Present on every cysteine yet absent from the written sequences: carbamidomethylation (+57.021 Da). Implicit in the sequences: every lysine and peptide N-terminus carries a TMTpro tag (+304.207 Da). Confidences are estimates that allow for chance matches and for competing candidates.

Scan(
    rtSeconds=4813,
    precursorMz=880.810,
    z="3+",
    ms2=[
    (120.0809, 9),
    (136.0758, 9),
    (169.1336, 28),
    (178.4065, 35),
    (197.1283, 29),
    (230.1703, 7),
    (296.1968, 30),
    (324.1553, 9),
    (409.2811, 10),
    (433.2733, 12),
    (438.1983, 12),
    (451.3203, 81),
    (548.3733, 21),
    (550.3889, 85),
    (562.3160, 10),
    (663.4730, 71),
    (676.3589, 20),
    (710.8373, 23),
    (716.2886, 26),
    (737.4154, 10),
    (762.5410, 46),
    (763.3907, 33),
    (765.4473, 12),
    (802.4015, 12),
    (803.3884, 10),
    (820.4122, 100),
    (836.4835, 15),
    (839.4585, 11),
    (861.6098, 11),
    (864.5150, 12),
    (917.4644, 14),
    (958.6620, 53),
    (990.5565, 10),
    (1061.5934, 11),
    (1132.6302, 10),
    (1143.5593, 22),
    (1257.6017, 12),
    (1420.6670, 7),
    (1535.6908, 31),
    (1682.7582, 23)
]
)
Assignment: QENSGPPENYDFPVVIVK
Confidence in the match: 0.99
Next best: none
Chemical formula: C108[13C]14H188N24[15N]4O36 | Intensity explained: 82% | Bond coverage: 16 of 17 | Source protein: Transcription intermediary factor 1-alpha (TRIM24, O15164) | Residues: 724-741 | Species: Homo sapiens | Observed mass: 2639.408 Da
Matched peaks:
120.0809,Imm-F
136.0758,Imm-Y
169.1336,int(PV-CO)
197.1283,int(PV)
296.1968,int(PVV)
324.1553,int(PPE)
409.2811,int(PVVI)
433.2733,b1
438.1983,int(PPEN)
451.3203,y1
550.3889,y2
562.3160,b2
663.4730,y3
676.3589,b3
716.2886,int(PPENYD)
762.5410,y4
763.3907,b4
802.4015,b5-H2O
803.3884,b5-NH3
820.4122,b5
861.6098,y5
917.4644,b6
958.6620,y6
1143.5593,b8
1257.6017,b9
1420.6670,b10
1535.6908,b11
1682.7582,b12

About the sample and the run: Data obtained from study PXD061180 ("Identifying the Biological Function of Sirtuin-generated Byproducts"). The sample analysed here came from Homo sapiens. The sample: strain: HCT116; material: cell lysate; extract: soluble fraction after 48-58 °C heat gradient; multiplexed treatments: water control, O-acetyl-ADP-ribose, ADP-ribose, nicotinamide, NAD, AMP (1 mM each). Cleaved with trypsin. Run on Orbitrap Fusion Lumos, fragmented with HCD.